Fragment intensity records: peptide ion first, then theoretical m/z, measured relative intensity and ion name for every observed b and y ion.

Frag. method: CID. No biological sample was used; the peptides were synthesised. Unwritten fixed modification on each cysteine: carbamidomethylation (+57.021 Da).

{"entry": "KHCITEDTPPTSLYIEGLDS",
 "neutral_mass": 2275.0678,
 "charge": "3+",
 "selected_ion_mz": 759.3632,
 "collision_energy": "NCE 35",
 "mz_array": [221.077, 266.161, 334.161, 391.182, 426.192, 442.700, 493.224, 520.225, 539.276, 541.750, 590.277, 633.309, 640.801, 684.317, 740.859, 769.366, 796.372, 822.390, 878.932, 884.393, 909.456, 943.454, 971.964, 985.441, 996.488, 1028.506, 1074.494, 1082.494, 1086.020, 1097.536, 1179.546, 1194.589, 1291.642],
 "intensity_array": [3, 3, 2, 4, 2, 5, 20, 7, 3, 11, 2, 12, 23, 17, 100, 4, 9, 30, 44, 2, 4, 46, 52, 13, 4, 98, 9, 1, 34, 1, 2, 2, 7],
 "label": ["y2", "b2", "y3", "y4", "b3", "b7 2+", "b8 2+", "y5", "b4", "b9 2+", "b10 2+", "y6", "b11 2+", "b12 2+", "b13 2+", "b6", "y7", "b14 2+", "b15 2+", "b7", "y8", "b16 2+", "b17 2+", "b8", "y9", "b18 2+", "y19 2+", "b9", "b19 2+", "y10", "b10", "y11", "y12"]}

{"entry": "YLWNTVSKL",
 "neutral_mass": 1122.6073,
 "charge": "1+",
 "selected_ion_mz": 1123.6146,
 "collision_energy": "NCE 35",
 "mz_array": [347.229, 446.297, 463.234, 547.345, 577.277, 661.388, 678.325, 777.393, 847.467, 864.425, 960.551, 992.520],
 "intensity_array": [4, 10, 11, 25, 15, 51, 44, 52, 100, 27, 5, 30],
 "label": ["y3", "y4", "b3", "y5", "b4", "y6", "b5", "b6", "y7", "b7", "y8", "b8"]}

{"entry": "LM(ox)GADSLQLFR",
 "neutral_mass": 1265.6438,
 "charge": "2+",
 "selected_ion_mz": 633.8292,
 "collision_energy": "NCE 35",
 "mz_array": [261.127, 318.148, 322.187, 382.227, 389.185, 435.271, 475.259, 503.769, 504.212, 563.330, 577.287, 591.244, 676.414, 704.328, 763.446, 832.387, 878.473, 945.471, 949.510, 1006.532, 1092.539, 1153.567],
 "intensity_array": [16, 6, 18, 2, 7, 20, 2, 5, 14, 23, 27, 4, 13, 4, 27, 7, 30, 7, 6, 100, 5, 1],
 "label": ["b2", "b3", "y2", "y6 2+", "b4", "y3", "y8 2+", "y9 2+", "b5", "y4", "y10 2+", "b6", "y5", "b7", "y6", "b8", "y7", "b9", "y8", "y9", "b10", "y10"]}

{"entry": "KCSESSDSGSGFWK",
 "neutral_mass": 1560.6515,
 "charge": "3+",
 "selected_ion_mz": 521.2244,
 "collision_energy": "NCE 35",
 "mz_array": [296.623, 312.661, 333.192, 340.139, 341.171, 376.165, 384.687, 397.653, 441.169, 442.201, 469.680, 480.261, 485.717, 505.208, 513.196, 537.282, 541.706, 592.240, 615.241, 624.314, 679.272, 681.336, 708.280, 717.286, 768.367, 794.299, 881.331, 883.394],
 "intensity_array": [4, 4, 16, 8, 4, 28, 28, 36, 100, 24, 28, 12, 8, 24, 36, 48, 8, 20, 8, 44, 28, 68, 44, 4, 24, 24, 4, 8],
 "label": ["b5 2+", "y5 2+", "y2", "b6 2+", "y6 2+", "b3", "y7 2+", "b7 2+", "b8 2+", "y8 2+", "b9 2+", "y3", "y9 2+", "b4", "b10 2+", "y4", "b11 2+", "b5", "b12 2+", "y5", "b6", "y6", "b13 2+", "y13 2+", "y7", "b7", "b8", "y8"]}

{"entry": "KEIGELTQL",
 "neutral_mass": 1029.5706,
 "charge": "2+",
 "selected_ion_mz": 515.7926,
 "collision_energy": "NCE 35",
 "mz_array": [258.145, 260.160, 361.208, 371.229, 386.216, 428.250, 450.245, 474.292, 557.293, 603.335, 660.356, 670.377, 771.425, 773.440, 899.483],
 "intensity_array": [7, 26, 41, 39, 15, 9, 98, 76, 100, 2, 28, 74, 59, 17, 65],
 "label": ["b2", "y2", "y3", "b3", "b7 2+", "b4", "b8 2+", "y4", "b5", "y5", "y6", "b6", "b7", "y7", "b8"]}

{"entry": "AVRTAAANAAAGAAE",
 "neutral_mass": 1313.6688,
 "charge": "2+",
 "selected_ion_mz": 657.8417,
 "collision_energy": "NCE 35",
 "mz_array": [219.098, 290.135, 321.190, 327.214, 347.156, 413.730, 418.193, 428.262, 449.249, 484.767, 489.230, 499.299, 513.278, 548.797, 560.267, 570.336, 572.789, 584.315, 622.323, 641.373, 674.310, 745.348, 755.416, 816.385, 826.453, 887.422, 897.490, 968.527, 988.469, 1025.549, 1096.586, 1167.623],
 "intensity_array": [11, 2, 2, 4, 7, 13, 11, 4, 4, 10, 11, 15, 25, 88, 12, 18, 19, 100, 16, 27, 6, 3, 11, 5, 14, 3, 24, 31, 3, 8, 19, 3],
 "label": ["y2", "y3", "b7 2+", "b3", "y4", "b9 2+", "y5", "b4", "b10 2+", "b11 2+", "y6", "b5", "b12 2+", "b13 2+", "y7", "b6", "y13 2+", "b14 2+", "y14 2+", "b7", "y8", "y9", "b8", "y10", "b9", "y11", "b10", "b11", "y12", "b12", "b13", "b14"]}